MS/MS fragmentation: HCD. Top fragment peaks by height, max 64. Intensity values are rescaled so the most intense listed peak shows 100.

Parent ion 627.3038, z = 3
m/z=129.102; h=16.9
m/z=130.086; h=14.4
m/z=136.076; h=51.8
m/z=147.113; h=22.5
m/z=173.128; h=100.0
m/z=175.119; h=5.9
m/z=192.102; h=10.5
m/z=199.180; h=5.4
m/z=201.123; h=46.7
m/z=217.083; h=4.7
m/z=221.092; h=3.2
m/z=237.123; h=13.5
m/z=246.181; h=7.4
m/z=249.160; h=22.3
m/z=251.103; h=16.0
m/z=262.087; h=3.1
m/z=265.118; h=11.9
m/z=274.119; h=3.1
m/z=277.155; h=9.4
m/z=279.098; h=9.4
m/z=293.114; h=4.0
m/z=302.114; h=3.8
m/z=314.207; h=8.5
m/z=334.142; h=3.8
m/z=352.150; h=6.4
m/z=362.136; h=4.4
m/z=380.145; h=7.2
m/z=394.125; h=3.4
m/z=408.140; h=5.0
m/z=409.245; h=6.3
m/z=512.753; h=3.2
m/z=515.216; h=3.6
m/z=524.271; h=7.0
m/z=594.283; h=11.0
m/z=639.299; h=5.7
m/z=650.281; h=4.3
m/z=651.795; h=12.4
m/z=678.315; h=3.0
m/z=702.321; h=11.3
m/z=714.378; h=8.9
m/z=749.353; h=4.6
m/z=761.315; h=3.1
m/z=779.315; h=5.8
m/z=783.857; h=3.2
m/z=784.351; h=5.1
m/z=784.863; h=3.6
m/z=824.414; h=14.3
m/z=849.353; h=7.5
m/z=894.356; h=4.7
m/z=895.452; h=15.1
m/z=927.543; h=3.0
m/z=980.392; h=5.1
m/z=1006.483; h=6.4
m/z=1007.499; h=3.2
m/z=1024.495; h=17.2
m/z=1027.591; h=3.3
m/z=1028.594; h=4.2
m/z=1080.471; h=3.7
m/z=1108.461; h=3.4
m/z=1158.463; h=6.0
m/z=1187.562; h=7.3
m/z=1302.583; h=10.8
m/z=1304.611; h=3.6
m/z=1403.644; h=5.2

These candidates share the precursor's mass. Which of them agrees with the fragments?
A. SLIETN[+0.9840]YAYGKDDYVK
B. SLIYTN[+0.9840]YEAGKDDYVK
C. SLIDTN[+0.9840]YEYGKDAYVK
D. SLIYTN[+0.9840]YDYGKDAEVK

B
b and y ions matched to peaks: 9 for A, 18 for B, 6 for C and 13 for D.

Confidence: high
Peaks accounted for: y1-H2O+ at 129.102, y1-NH3+ at 130.086, imm(Y) at 136.076, y1+ at 147.113, a2+ at 173.128, b2+ at 201.123, internal-TN[+0.9840] at 217.083, internal-YT-CO at 237.123, y2+ at 246.181, internal-IY-CO at 249.160, internal-N[+0.9840]Y-CO at 251.103, internal-YT at 265.118, internal-IY at 277.155, internal-N[+0.9840]Y at 279.098, internal-YE at 293.114, b3+ at 314.207, internal-YTN[+0.9840]-H2O at 362.136, internal-YTN[+0.9840] at 380.145, internal-DDY at 394.125, internal-N[+0.9840]YE at 408.140, y3+ at 409.245, y9++ at 512.753, y4+ at 524.271, y10++ at 594.283, y5+ at 639.299, y11++ at 651.795, y12++ at 702.321, y13++ at 783.857, y13++ 13C at 784.351, y7+ at 824.414, y8+ at 895.452, y9-H2O+ at 1006.483, y9+ at 1024.495, y10+ at 1187.562, y11+ at 1302.583, y12+ at 1403.644